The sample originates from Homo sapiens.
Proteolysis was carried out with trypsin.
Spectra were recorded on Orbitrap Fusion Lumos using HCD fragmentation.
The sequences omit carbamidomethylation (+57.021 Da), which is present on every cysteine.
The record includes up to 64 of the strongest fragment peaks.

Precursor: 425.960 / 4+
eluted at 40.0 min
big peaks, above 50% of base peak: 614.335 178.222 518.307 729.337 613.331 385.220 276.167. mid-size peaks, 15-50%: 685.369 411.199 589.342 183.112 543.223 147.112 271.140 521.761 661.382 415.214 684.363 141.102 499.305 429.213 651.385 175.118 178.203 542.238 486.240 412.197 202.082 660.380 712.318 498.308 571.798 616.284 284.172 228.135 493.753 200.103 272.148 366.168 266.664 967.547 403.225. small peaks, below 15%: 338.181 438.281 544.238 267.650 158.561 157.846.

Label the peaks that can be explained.
147.11 -> y1; 284.17 -> y2; 415.21 -> y3; 729.34 -> y6; 486.24 -> y7^2+; 521.76 -> y8^2+; 228.14 -> b2; 429.21 -> b4; 712.32 -> y6-NH3; 411.20 -> b4-H2O; 542.24 -> b5-H2O; 543.22 -> b5-NH3

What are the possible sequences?
* QVSNMVAK(+114.04)NAEMHK (confidence 0.99)

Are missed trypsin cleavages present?
Count: 0.

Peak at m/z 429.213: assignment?
That peak, m/z 429.213, is b4: the first 4 residues (QVSN), charge 1+.

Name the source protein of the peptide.
DNA-dependent protein kinase catalytic subunit (PRKDC, P78527), residues 322 to 335.